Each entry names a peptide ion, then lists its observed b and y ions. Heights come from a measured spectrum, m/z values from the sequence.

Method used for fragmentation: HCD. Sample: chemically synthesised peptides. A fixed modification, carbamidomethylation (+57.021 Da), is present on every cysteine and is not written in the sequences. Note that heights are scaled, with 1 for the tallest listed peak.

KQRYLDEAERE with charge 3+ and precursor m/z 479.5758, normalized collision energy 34
```text
148.060 : 0.047 y1
207.135 : 0.007 b3^2+
252.624 : 0.012 y4^2+
257.161 : 0.004 b2
288.666 : 0.020 b4^2+
304.162 : 0.098 y2
345.208 : 0.058 b5^2+
402.722 : 0.117 b6^2+
413.262 : 0.011 b3
433.204 : 0.107 y3
467.243 : 0.030 b7^2+
502.762 : 0.017 b8^2+
504.241 : 0.312 y4
567.283 : 0.015 b9^2+
576.325 : 0.010 b4
590.783 : 0.260 y9^2+
633.284 : 0.309 y5
654.813 : 1.000 y10^2+
689.409 : 0.016 b5
748.311 : 0.203 y6
804.436 : 0.012 b6
861.395 : 0.022 y7
1024.458 : 0.020 y8
```

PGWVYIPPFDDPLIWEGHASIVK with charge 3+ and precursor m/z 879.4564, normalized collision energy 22
```text
147.113 : 0.011 y1
155.081 : 0.005 b2
246.181 : 0.006 y2
341.161 : 0.075 b3
356.211 : 0.004 y7^2+
440.229 : 0.127 b4
446.297 : 0.006 y4
513.772 : 0.013 y9^2+
570.314 : 0.014 y10^2+
603.293 : 0.166 b5
654.393 : 0.004 y6
675.382 : 0.038 y12^2+
711.415 : 0.020 y7
716.377 : 0.467 b6
732.896 : 0.007 y13^2+
790.409 : 0.004 y14^2+
813.429 : 0.015 b7
840.457 : 0.016 y8
912.470 : 0.026 y16^2+
960.996 : 1.000 y17^2+
1017.538 : 0.092 y18^2+
1026.537 : 0.032 y9
1099.070 : 0.099 y19^2+
1139.621 : 0.008 y10
1148.604 : 0.028 y20^2+
1245.628 : 0.005 b22^2+
1287.604 : 0.008 b11
1349.758 : 0.011 y12
1497.741 : 0.005 b13
```

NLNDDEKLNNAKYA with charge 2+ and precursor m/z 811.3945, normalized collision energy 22
```text
228.134 : 0.201 b2
253.118 : 0.144 y2
381.213 : 0.146 y3
572.231 : 0.097 b5
621.291 : 0.148 b11^2+
685.339 : 0.428 b12^2+
697.831 : 0.295 y12^2+
766.871 : 1.000 b13^2+
1050.558 : 0.108 y9
1241.576 : 0.239 b11
1394.655 : 0.082 y12
```

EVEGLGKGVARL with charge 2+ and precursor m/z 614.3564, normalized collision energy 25
```text
229.118 : 0.211 b2
288.203 : 0.047 y2
350.727 : 0.025 y7^2+
358.161 : 0.098 b3
359.240 : 0.120 y3
407.269 : 0.023 y8^2+
415.182 : 0.188 b4
435.780 : 0.547 y9^2+
458.309 : 0.045 y4
500.301 : 1.000 y10^2+
515.330 : 0.668 y5
528.266 : 0.220 b5
548.809 : 0.540 b11^2+
549.835 : 0.380 y11^2+
585.288 : 0.076 b6
643.425 : 0.190 y6
700.446 : 0.992 y7
713.383 : 0.104 b7
770.404 : 0.033 b8
813.531 : 0.115 y8
869.473 : 0.054 b9
870.552 : 0.382 y9
940.510 : 0.019 b10
999.595 : 0.367 y10
```

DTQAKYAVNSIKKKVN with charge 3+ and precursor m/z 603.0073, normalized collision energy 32
```text
133.061 : 1.000 y1
217.082 : 0.316 b2
345.140 : 0.176 b3
360.224 : 0.170 y3
408.769 : 0.118 y7^2+
416.178 : 0.153 b4
465.790 : 0.198 y8^2+
488.319 : 0.206 y4
550.843 : 0.153 y10^2+
616.414 : 0.340 y5
632.375 : 0.440 y11^2+
696.422 : 0.240 y12^2+
724.399 : 0.117 b13^2+
731.941 : 0.356 y13^2+
778.373 : 0.287 b7
788.446 : 0.116 b14^2+
795.970 : 0.127 y14^2+
837.981 : 0.134 b15^2+
877.441 : 0.145 b8
930.573 : 0.099 y8
```

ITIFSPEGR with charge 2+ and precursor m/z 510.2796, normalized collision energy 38
```text
175.119 : 0.074 y1
215.139 : 0.263 b2
229.622 : 0.040 y4^2+
232.140 : 0.229 y2
361.183 : 0.016 y3
458.236 : 0.281 y4
545.268 : 0.561 y5
692.336 : 1.000 y6
805.420 : 0.585 y7
906.468 : 0.310 y8
```

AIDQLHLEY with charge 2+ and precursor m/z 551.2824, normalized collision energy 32
```text
182.081 : 0.539 y1
185.128 : 0.652 b2
300.155 : 0.124 b3
311.124 : 0.021 y2
339.682 : 0.010 b6^2+
424.208 : 0.033 y3
428.214 : 0.069 b4
515.764 : 0.020 y8^2+
541.298 : 0.041 b5
561.267 : 0.634 y4
674.351 : 0.203 y5
678.357 : 0.122 b6
791.441 : 0.079 b7
802.409 : 0.118 y6
917.436 : 1.000 y7
920.484 : 0.097 b8
1030.520 : 0.050 y8
```

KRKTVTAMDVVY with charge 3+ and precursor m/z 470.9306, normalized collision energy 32
```text
182.081 : 0.899 y1
281.150 : 0.061 y2
285.203 : 0.012 b2
357.735 : 0.012 b6^2+
393.253 : 0.074 b7^2+
413.298 : 0.010 b3
458.773 : 0.135 b8^2+
516.287 : 0.940 b9^2+
565.821 : 1.000 b10^2+
613.414 : 0.056 b5
615.355 : 0.180 b11^2+
714.462 : 0.042 b6
785.499 : 0.059 b7
916.540 : 0.038 b8
1031.567 : 0.196 b9
1130.635 : 0.077 b10
```

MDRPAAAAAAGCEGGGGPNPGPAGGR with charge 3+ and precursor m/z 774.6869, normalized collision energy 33
```text
175.119 : 0.045 y1
229.130 : 0.087 y5^2+
232.140 : 0.051 y2
247.075 : 0.004 b2
257.640 : 0.006 y6^2+
289.162 : 0.168 y3
306.167 : 0.248 y7^2+
321.655 : 0.004 b6^2+
357.174 : 0.043 b7^2+
360.199 : 0.047 y4
363.188 : 0.010 y8^2+
392.692 : 0.143 b8^2+
403.176 : 0.068 b3
411.714 : 0.066 y9^2+
428.211 : 0.162 b9^2+
457.252 : 0.338 y5
463.729 : 0.062 b10^2+
468.736 : 0.010 y11^2+
492.240 : 0.034 b11^2+
497.247 : 0.021 y12^2+
514.273 : 0.218 y6
525.757 : 0.011 y13^2+
571.266 : 0.020 b5
590.279 : 0.008 y14^2+
611.326 : 1.000 y7
636.777 : 0.005 b13^2+
642.303 : 0.046 b6
665.287 : 0.007 b14^2+
670.294 : 0.004 y15^2+
693.798 : 0.004 b15^2+
698.805 : 0.003 y16^2+
713.340 : 0.096 b7
725.369 : 0.055 y8
750.820 : 0.005 b17^2+
784.377 : 0.157 b8
822.422 : 0.190 y9
855.414 : 0.182 b9
879.443 : 0.090 y10
926.451 : 0.138 b10
936.465 : 0.084 y11
983.473 : 0.128 b11
993.486 : 0.093 y12
1050.508 : 0.231 y13
1143.503 : 0.037 b12
1179.550 : 0.070 y14
1272.546 : 0.054 b13
1329.567 : 0.029 b14
1339.581 : 0.017 y15
1386.589 : 0.029 b15
1396.602 : 0.033 y16
1443.610 : 0.035 b16
1467.639 : 0.012 y17
1500.632 : 0.054 b17
1711.728 : 0.030 b19
```